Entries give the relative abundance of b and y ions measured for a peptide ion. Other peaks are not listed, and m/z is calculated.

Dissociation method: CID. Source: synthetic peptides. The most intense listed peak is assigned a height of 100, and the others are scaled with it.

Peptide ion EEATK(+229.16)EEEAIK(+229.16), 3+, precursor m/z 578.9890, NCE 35
peak 376.276 100 y1; peak 560.397 84 y3; peak 489.360 74 y2; peak 623.804 35 b9²⁺; peak 689.440 35 y4
peak 788.435 33 b5; peak 680.346 32 b10²⁺; peak 523.764 29 b7²⁺; peak 459.243 26 b6²⁺; peak 818.482 22 y5
peak 803.459 14 y10²⁺; peak 588.285 10 b8²⁺; peak 947.525 8 y6; peak 474.266 7 y6²⁺; peak 330.130 5 b3
peak 345.223 5 y4²⁺; peak 394.721 5 b5²⁺; peak 917.478 5 b6; peak 259.092 4 b2; peak 431.177 4 b4
peak 652.895 4 y7²⁺; peak 738.937 4 y9²⁺; peak 409.745 3 y5²⁺; peak 188.642 2 y1²⁺; peak 703.419 2 y8²⁺
peak 1046.520 2 b7; peak 245.184 1 y2²⁺

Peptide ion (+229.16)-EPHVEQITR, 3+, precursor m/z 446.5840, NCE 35
peak 490.270 100 y8²⁺; peak 359.213 57 b1; peak 646.352 23 y5; peak 593.324 15 b3; peak 745.420 14 y6
peak 517.309 12 y4; peak 346.700 7 b4²⁺; peak 373.214 4 y6²⁺; peak 389.251 4 y3; peak 475.251 4 b6²⁺
peak 456.266 3 b2; peak 175.119 2 y1; peak 276.167 2 y2; peak 531.793 2 b7²⁺

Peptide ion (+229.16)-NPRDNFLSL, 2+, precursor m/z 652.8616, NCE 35
peak 587.314 100 b8²⁺; peak 543.798 98 b7²⁺; peak 356.701 92 b4²⁺; peak 961.510 60 y8; peak 712.394 58 b4
peak 344.213 33 b1; peak 487.256 25 b6²⁺; peak 1086.589 21 b7; peak 479.286 17 y4; peak 413.722 15 b5²⁺
peak 597.367 12 b3; peak 593.329 10 y5; peak 973.505 10 b6; peak 219.134 8 y2; peak 332.218 4 y3
peak 826.437 2 b5; peak 1173.621 2 b8

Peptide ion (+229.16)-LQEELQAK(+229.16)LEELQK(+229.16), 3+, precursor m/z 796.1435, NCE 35
peak 820.985 100 b10²⁺; peak 699.922 87 b8²⁺; peak 746.461 87 y4; peak 1022.588 73 y13²⁺; peak 1006.077 67 b13²⁺
peak 617.418 60 y3; peak 756.464 60 b9²⁺; peak 885.506 60 b11²⁺; peak 729.398 53 b4; peak 772.974 53 y9²⁺
peak 829.516 53 y10²⁺; peak 376.276 47 y1; peak 894.038 47 y11²⁺; peak 708.945 40 y8²⁺; peak 875.504 40 y5
peak 988.588 40 y6; peak 504.334 33 y2; peak 600.355 33 b3; peak 958.559 33 y12²⁺; peak 343.254 27 b1
peak 673.426 27 y7²⁺; peak 942.048 27 b12²⁺; peak 970.541 27 b6; peak 471.313 20 b2; peak 842.482 20 b5
peak 1041.578 20 b7; peak 1416.883 13 y8

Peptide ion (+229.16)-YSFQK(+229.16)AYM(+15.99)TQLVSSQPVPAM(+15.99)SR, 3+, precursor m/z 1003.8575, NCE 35
peak 968.026 100 b12²⁺; peak 1119.088 78 b15²⁺; peak 918.492 70 b11²⁺; peak 1217.148 65 b17²⁺; peak 773.397 61 y7
peak 861.950 48 b10²⁺; peak 577.276 35 y5; peak 1011.542 35 b13²⁺; peak 1075.520 35 y10; peak 1174.589 22 y11
peak 592.347 13 b6²⁺; peak 673.879 13 b7²⁺; peak 747.397 13 b8²⁺; peak 988.488 13 y9; peak 556.829 9 b5²⁺
peak 797.921 9 b9²⁺; peak 901.456 9 y8; peak 1055.058 9 b14²⁺; peak 1112.651 9 b5; peak 1287.673 9 y12
peak 755.393 4 b4; peak 1183.688 4 b6

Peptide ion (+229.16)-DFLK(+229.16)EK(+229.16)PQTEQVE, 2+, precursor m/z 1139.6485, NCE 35
peak 1016.588 100 b11²⁺; peak 1066.122 73 b12²⁺; peak 967.554 59 y12²⁺; peak 952.558 57 b10²⁺; peak 1091.650 29 b5
peak 1448.908 28 b6; peak 837.513 23 b8²⁺; peak 1187.647 17 y8; peak 724.958 15 b6²⁺; peak 962.608 14 b4
peak 830.389 13 y7; peak 888.037 12 b9²⁺; peak 894.019 10 y11²⁺; peak 1316.690 9 y9; peak 1673.947 8 y10
peak 605.350 7 b3; peak 1934.100 5 y12; peak 345.197 4 b1; peak 773.484 4 b7²⁺; peak 1787.031 3 y11
peak 492.266 2 b2; peak 1904.110 1 b10

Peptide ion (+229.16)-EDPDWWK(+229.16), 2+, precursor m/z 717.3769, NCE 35
peak 686.319 100 b4; peak 376.276 4 y1; peak 863.461 2 y4; peak 960.514 2 y5; peak 748.434 1 y3
peak 1058.478 1 b6

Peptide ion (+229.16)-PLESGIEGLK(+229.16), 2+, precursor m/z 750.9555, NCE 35
peak 932.561 100 y7; peak 546.381 93 y3; peak 569.350 88 b3; peak 955.530 72 b7; peak 376.276 70 y1
peak 713.403 68 b5; peak 675.424 57 y4; peak 845.529 51 y6; peak 826.487 45 b6; peak 1125.635 37 b9
peak 1061.604 34 y8; peak 656.382 33 b4; peak 440.307 32 b2; peak 1012.551 26 b8; peak 489.360 18 y2
peak 788.508 14 y5; peak 587.848 12 y9²⁺; peak 1174.688 9 y9; peak 327.223 3 b1; peak 531.306 3 y8²⁺
peak 423.268 1 y6²⁺; peak 466.784 1 y7²⁺

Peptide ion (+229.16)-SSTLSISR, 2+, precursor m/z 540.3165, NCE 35
peak 705.398 100 b5; peak 905.514 75 b7; peak 818.482 67 b6; peak 618.366 60 b4; peak 763.431 37 y7
peak 175.119 31 y1; peak 505.282 31 b3; peak 317.202 19 b1; peak 676.399 18 y6; peak 462.267 16 y4
peak 575.351 16 y5; peak 404.234 10 b2; peak 262.151 6 y2; peak 375.235 6 y3; peak 231.637 3 y4²⁺
peak 288.179 1 y5²⁺

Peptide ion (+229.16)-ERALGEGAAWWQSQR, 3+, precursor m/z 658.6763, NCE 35
peak 635.841 100 b10²⁺; peak 704.347 83 y5; peak 542.801 82 b9²⁺; peak 792.910 57 b12²⁺; peak 443.253 46 b6²⁺
peak 890.427 43 y6; peak 638.297 42 y11²⁺; peak 518.268 38 y4; peak 507.283 35 b8²⁺; peak 900.455 32 b14²⁺
peak 471.764 24 b7²⁺; peak 728.880 24 b11²⁺; peak 1084.595 24 b9; peak 1089.522 20 y9; peak 390.210 17 y3
peak 836.426 16 b13²⁺; peak 961.464 16 y7; peak 378.732 13 b5²⁺; peak 808.408 12 y14²⁺; peak 1270.674 10 b10
peak 609.786 9 y10²⁺; peak 1013.558 9 b8; peak 516.754 8 y8²⁺; peak 258.161 6 b2²⁺; peak 699.435 6 b4
peak 1032.501 6 y8; peak 515.314 5 b2; peak 942.521 5 b7; peak 359.213 4 b1; peak 445.717 4 y6²⁺
peak 545.265 4 y9²⁺; peak 586.351 4 b3; peak 730.357 4 y13²⁺; peak 756.457 4 b5; peak 885.499 4 b6
peak 293.679 3 b3²⁺; peak 350.221 3 b4²⁺; peak 1218.565 3 y10; peak 1275.587 3 y11; peak 303.178 2 y2
peak 352.677 2 y5²⁺; peak 694.839 2 y12²⁺; peak 1456.753 2 b11; peak 1459.708 2 y13; peak 259.638 1 y4²⁺
peak 481.236 1 y7²⁺; peak 1388.671 1 y12

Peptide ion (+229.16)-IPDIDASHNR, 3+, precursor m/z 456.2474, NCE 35
peak 555.334 100 b3; peak 406.704 60 y7²⁺; peak 513.253 44 y4; peak 292.649 34 y5²⁺; peak 783.445 30 b5
peak 584.290 28 y5; peak 426.221 26 y3; peak 699.317 22 y6; peak 343.254 21 b1; peak 350.162 19 y6²⁺
peak 668.418 16 b4; peak 213.614 14 y3²⁺; peak 289.162 13 y2; peak 257.130 11 y4²⁺; peak 539.790 5 b8²⁺
peak 854.482 5 b6; peak 175.119 3 y1; peak 440.307 3 b2; peak 596.812 3 b9²⁺; peak 941.514 3 b7